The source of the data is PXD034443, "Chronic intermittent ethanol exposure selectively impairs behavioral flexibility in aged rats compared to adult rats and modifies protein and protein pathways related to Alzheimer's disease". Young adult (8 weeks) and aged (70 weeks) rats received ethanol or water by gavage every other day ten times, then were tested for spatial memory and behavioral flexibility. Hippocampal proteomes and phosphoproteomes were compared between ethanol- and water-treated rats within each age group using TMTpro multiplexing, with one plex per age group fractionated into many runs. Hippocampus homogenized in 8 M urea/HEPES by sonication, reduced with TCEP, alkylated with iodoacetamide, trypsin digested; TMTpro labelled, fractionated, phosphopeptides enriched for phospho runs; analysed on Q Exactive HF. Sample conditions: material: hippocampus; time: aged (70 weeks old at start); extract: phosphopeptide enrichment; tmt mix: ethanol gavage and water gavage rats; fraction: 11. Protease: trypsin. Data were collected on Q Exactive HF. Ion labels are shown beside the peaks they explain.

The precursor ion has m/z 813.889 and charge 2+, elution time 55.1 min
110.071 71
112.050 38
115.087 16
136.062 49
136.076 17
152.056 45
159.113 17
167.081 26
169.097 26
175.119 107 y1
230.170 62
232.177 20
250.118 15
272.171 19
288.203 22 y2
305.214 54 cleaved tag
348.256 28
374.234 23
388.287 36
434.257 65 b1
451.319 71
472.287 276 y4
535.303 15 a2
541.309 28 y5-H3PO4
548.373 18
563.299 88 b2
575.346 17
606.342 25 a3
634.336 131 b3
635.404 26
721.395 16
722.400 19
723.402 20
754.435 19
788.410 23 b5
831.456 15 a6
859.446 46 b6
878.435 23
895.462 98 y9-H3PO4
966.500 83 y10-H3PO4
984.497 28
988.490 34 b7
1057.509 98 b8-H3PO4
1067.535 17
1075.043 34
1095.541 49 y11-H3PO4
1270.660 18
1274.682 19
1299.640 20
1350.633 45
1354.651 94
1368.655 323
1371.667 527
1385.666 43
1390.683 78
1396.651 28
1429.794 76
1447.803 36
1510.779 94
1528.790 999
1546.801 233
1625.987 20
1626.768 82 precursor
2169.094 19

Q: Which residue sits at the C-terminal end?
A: R, arginine.

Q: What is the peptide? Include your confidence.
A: [TMTpro]-EEAPGAES[Phospho]PSLR [confident, 99%]

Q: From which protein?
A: Transmembrane and ubiquitin-like domain-containing protein 1 (Tmub1, Q53AQ4), residues 64 to 75.

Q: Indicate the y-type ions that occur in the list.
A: y1, y2 and y4.

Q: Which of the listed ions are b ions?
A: b1, b2, b3, b5, b6 and b7.